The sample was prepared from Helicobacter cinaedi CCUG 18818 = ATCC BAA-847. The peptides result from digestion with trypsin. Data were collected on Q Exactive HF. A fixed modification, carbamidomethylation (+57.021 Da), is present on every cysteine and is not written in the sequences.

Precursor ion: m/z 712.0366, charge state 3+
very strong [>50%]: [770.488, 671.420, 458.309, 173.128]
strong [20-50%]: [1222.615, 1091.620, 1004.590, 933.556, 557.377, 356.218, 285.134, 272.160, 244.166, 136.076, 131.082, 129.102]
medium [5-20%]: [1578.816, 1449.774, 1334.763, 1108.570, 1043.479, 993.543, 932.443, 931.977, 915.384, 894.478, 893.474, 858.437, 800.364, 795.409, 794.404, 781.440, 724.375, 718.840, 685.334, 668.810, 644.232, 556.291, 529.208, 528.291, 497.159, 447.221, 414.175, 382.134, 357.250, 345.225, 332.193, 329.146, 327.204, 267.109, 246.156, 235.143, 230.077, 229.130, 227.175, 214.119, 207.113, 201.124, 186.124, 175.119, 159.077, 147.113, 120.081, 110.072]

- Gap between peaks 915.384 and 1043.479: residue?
  Gap of 128.095 observed, consistent with residue mass 128.095 for lysine (K).

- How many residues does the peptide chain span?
  19 residues.

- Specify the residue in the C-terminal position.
  Arginine, written R.

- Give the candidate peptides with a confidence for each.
  SAIFHEN[Deamidated]DKSAYVNVLVAR
How sure: 0.99

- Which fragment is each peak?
  imm. H (110.072), imm. F (120.081), a2 (131.082), imm. Y (136.076), b2 (159.077), y1 (175.119), VN-CO internal (186.124), VN internal (214.119), y2-NH3 (229.130), a3 (244.166), y2 (246.156), HE internal (267.109), b3 (272.160), FH internal (285.134), NVL internal (327.204), y3 (345.225), HEN[Deamidated] internal (382.134), FHE internal (414.175), y4 (458.309), a5 (528.291), FHEN[Deamidated] internal (529.208), b5 (556.291), y5 (557.377), y6 (671.420), b6 (685.334), y7 (770.488), b7 (800.364), y15^2 (858.437), b8 (915.384), y16^2 (931.977), y8 (933.556), y9 (1004.590), b9 (1043.479), y10 (1091.620), y13 (1449.774), y14 (1578.816)

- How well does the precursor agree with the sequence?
  m/z calculated: 712.0358. Resulting error: +1.2 ppm.

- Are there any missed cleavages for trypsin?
  1, namely after K9.